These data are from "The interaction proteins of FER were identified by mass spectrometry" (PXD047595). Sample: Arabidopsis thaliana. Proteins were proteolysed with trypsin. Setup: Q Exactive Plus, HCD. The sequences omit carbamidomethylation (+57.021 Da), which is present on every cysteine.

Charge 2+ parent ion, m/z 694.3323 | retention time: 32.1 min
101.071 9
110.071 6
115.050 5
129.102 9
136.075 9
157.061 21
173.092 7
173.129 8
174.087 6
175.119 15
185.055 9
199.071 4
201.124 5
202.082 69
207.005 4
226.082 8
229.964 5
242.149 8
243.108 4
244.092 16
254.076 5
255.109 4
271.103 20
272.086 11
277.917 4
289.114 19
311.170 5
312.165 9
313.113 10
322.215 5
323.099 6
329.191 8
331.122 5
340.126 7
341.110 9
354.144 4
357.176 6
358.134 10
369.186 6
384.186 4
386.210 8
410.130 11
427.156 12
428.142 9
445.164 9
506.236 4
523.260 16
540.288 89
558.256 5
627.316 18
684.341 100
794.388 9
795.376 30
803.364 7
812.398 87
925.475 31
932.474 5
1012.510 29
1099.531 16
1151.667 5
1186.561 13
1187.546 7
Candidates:
1. SNSSSIQGSPGGPGR - 0.99
Modified residues: none; Intensity explained: 75%; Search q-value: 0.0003
Fragment ions:
684.341  y8
540.288  y6
812.398  y9
202.082  b2
925.475  y10
795.376  y9-NH3
1012.510  y11
271.103  b3-H2O
289.114  b3
627.316  y7
1099.531  y12
523.260  y6-NH3
175.119  y1
1186.561  y13
272.086  b3-NH3
358.134  b4-H2O
185.055  b2-NH3
794.388  y9-H2O
445.164  b5-H2O
312.165  y3-NH3
101.071  imm Q
386.210  y4
173.129  int. SI-CO
242.149  int. IQ
329.191  y3
369.186  y4-NH3
174.087  a2
558.256  b6-H2O
201.124  int. SI
115.050  int. GG